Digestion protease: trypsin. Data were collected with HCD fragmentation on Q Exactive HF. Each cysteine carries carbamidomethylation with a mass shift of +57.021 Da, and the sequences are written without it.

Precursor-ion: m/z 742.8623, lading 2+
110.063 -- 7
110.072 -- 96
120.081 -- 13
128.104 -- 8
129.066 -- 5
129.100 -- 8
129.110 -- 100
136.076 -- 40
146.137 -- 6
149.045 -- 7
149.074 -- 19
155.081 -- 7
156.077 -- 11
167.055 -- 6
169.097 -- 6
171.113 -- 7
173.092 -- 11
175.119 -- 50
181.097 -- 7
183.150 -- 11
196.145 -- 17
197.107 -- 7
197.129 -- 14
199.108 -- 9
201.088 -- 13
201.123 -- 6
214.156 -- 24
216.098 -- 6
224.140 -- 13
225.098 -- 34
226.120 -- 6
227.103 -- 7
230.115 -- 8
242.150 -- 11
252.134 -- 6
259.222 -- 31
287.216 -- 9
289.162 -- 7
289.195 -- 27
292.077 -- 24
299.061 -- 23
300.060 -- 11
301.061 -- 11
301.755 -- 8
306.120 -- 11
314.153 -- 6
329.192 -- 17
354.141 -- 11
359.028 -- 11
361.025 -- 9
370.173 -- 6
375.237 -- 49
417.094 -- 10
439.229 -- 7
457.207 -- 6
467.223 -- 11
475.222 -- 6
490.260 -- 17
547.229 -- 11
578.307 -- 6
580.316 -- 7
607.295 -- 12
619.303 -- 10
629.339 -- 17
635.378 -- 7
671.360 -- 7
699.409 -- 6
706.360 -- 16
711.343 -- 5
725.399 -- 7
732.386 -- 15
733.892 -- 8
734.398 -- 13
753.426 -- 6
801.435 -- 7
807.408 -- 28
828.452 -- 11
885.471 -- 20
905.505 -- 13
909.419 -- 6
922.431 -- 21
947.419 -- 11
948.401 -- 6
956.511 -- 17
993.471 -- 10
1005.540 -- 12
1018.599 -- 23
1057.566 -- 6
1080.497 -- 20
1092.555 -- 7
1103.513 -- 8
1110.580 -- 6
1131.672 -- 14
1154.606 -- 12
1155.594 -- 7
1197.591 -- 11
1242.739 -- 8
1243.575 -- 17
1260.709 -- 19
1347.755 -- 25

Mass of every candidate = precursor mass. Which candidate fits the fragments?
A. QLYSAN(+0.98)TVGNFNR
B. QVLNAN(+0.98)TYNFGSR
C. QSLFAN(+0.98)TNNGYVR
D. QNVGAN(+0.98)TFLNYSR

The answer is A. Matched b and y fragment ions: 10 for A, 1 for B, 2 for C and 1 for D.

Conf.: confident
Labelled peaks: 175.119 (y1); 136.076 (Y immonium); 807.408 (y7); 214.156 (a2); 922.431 (y8); 1080.497 (y10); 1243.575 (y11); 706.360 (y6); 120.081 (F immonium); 224.140 (b2-H2O); 607.295 (y5); 242.150 (b2); 993.471 (y9); 289.162 (y2); 475.222 (b4-NH3)